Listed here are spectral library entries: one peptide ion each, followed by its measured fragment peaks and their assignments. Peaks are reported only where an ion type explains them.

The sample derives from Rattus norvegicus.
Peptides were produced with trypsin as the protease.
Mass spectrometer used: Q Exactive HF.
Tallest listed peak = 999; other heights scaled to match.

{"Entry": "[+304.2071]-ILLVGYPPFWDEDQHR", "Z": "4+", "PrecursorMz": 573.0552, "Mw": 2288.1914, "masses": [110.0712, 120.0807, 136.0756, 159.0916, 167.1178, 175.1188, 195.1127, 217.1334, 245.1283, 270.1812, 305.2143, 312.1778, 342.1812, 390.3035, 418.2984, 423.2097, 431.2078, 440.2362, 503.3875, 528.2601, 531.3824, 546.2350, 555.2631, 616.4717, 643.2878, 644.4666, 666.2955, 684.3060, 743.5349, 782.3052, 790.3022, 799.3328, 800.5562, 935.6254, 963.6204, 968.3860, 985.4119, 1114.4681, 1115.4576, 1132.4805, 1211.5183, 1229.5332, 1308.5684, 1326.5859], "heights": [24, 73, 404, 46, 14, 96, 21, 117, 58, 11, 44, 33, 33, 86, 356, 16, 12, 124, 27, 15, 625, 19, 52, 42, 50, 536, 11, 133, 61, 18, 12, 198, 165, 12, 14, 50, 362, 10, 13, 277, 31, 647, 51, 999], "annotation": ["immonium H", "immonium F", "immonium Y", "immonium W", "internal-PP-CO", "y1+", "internal-PP", "internal-PF-CO", "internal-PF", "internal-LVG", "intact tag", "y2+", "internal-PPF", "a1+", "b1+", "y3-NH3+", "internal-PFW", "y3+", "a2+", "internal-PPFW", "b2+", "internal-PFWD", "y4+", "a3+", "internal-PPFWD", "b3+", "y5-H2O+", "y5+", "b4+", "y6-NH3+", "internal-PFWDED", "y6+", "b5+", "a6+", "b6+", "y7-NH3+", "y7+", "y8-H2O+", "y8-NH3+", "y8+", "y9-H2O+", "y9+", "y10-H2O+", "y10+"]}
How sure: firm